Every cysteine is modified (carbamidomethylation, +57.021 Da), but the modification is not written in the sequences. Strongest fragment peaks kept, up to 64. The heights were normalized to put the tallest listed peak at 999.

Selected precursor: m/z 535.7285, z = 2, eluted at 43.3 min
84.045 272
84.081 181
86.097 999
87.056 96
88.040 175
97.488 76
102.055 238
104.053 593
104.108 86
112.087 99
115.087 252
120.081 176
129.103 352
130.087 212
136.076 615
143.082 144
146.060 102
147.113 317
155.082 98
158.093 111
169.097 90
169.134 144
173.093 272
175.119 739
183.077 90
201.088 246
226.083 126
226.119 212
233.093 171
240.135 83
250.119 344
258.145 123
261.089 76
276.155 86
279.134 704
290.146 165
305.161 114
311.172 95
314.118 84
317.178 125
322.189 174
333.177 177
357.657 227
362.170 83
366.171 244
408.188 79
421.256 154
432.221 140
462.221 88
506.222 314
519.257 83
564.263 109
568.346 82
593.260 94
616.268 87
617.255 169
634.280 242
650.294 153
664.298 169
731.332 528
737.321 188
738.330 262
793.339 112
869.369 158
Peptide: NYEAMEGEK
ID confidence: 99%
PTMs: none | Formula: C44H67N11O18S | Calculated monoisotopic mass: 1069.4386 Da | Bonds covered: 7 of 8 | Measured neutral mass: 1069.442 Da | Residues the ladder does not order: N1-Y2
Peak identities: 84.045 imm. E-H2O; 84.081 imm. K-NH3; 87.056 a1; 102.055 imm. E; 104.053 imm. M; 129.103 y1-H2O; 130.087 y1-NH3; 136.076 imm. Y; 147.113 y1; 250.119 a2; 258.145 y2-H2O; 261.089 b2-NH3; 276.155 y2; 333.177 y3; 462.221 y4; 593.260 y5; 664.298 y6; 793.339 y7

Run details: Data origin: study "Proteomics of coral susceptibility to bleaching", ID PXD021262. Conditions of this sample: organism: Montipora capitata; material: coral tissue and skeletal matrix. Digestion was done with trypsin. MS instrument: Q Exactive | fragmentation: HCD.